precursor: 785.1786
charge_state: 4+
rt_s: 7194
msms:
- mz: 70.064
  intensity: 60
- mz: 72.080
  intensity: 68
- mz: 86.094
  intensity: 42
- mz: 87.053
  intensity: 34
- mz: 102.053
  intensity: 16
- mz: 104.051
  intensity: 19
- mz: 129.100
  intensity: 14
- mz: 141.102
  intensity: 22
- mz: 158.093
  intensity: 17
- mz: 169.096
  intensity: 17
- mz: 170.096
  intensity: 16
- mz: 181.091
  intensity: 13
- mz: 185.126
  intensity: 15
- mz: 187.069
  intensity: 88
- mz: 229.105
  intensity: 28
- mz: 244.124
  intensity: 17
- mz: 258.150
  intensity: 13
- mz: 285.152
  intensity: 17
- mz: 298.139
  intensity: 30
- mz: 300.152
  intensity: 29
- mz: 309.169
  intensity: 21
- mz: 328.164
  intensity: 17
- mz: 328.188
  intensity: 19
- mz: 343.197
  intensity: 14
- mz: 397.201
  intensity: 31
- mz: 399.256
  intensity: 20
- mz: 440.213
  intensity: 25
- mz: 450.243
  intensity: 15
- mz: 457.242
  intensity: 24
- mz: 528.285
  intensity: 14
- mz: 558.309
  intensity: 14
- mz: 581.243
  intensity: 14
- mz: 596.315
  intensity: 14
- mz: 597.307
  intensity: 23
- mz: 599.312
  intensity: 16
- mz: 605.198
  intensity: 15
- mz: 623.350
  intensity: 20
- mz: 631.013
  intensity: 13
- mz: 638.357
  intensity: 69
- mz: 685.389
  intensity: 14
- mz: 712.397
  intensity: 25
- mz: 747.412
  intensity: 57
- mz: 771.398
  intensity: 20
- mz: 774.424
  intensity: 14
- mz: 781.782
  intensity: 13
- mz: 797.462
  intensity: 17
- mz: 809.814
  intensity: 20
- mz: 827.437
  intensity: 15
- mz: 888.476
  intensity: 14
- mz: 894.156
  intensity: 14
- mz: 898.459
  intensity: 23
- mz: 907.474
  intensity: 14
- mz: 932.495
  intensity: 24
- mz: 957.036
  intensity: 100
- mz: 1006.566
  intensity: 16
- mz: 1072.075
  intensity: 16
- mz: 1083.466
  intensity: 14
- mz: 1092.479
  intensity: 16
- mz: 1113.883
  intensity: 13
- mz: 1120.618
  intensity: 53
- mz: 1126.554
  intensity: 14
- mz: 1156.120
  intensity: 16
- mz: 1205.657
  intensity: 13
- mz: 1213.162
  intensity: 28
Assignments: {"y(8)": 932.50, "y(17)++": 957.04, "y(17)+++": 638.36, "y(18)++ +V": 1006.57, "y(19)++ +M": 1072.08, "y(20)++ +P": 1120.62, "y(20)+++": 747.41, "y(21)++ +A": 1156.12, "y(22)++ +N": 1213.16, "b(2) +GE": 187.07, "b(3) +L": 300.15, "b(9)": 827.44, "b(10) +A": 898.46, "b(12) +PM": 1126.55, "y(1)-H2O": 129.10, "b(7)-H2O": 596.32, "int. AP-CO": 141.10, "int. AP": 169.10, "int. LA": 185.13, "int. AVN": 285.15, "int. PAE": 298.14, "int. ATAV": 343.20, "imm. P": 70.06, "imm. V": 72.08, "imm. L/I": 86.09, "imm. M": 104.05}
Plausible peptides:
- GELAATAVNAPMVPAEVLTELKPFVELAEK | 90%
Precursor mass error: +3.9 ppm
Cleavages seen: 9 of 29

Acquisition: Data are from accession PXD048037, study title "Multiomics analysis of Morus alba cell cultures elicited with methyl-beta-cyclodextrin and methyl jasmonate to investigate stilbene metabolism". The sample originates from Morus alba. Digest: trypsin. Instrument: 6550 iFunnel Q-TOF LC/MS, CID.